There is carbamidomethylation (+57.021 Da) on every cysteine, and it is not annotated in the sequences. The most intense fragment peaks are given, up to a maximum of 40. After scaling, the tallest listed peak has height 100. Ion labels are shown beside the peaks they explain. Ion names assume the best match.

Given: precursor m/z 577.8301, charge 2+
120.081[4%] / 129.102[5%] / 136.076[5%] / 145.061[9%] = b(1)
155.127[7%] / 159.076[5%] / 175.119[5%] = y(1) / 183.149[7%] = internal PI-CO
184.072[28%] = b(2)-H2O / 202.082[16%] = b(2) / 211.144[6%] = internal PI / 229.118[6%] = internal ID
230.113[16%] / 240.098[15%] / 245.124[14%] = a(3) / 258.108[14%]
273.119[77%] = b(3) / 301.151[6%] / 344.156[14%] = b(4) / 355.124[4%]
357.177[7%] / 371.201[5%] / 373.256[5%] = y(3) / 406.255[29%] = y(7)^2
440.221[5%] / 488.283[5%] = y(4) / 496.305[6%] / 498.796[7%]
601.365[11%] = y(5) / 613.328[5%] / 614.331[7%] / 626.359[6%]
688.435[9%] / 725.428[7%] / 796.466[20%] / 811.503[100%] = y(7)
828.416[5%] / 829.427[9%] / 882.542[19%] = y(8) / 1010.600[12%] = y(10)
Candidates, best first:
1) (+43.01)-TGAAPIIDVVR - 99%
Formula: C50H87N15O16
Precursor error: +0.1 ppm
Matched intensity: 67%
Source protein: Large ribosomal subunit protein uL15 (RPL27A, P46776)
Location: 95-105
Protein's organism: Homo sapiens
Residues whose order the peaks leave open: P5-I6

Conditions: Biological source: Homo sapiens. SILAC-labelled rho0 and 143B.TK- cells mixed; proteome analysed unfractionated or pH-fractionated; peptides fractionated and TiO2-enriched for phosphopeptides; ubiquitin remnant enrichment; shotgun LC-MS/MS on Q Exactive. Recorded for this sample: material: cells; strain: 143B.TK- and its rho0 derivative (mixed); method: SILAC labelling, Q Exactive; silac mix: rho0 cells versus parental 143B.TK- cells. The enzyme used for digestion was trypsin. Fragmented using HCD.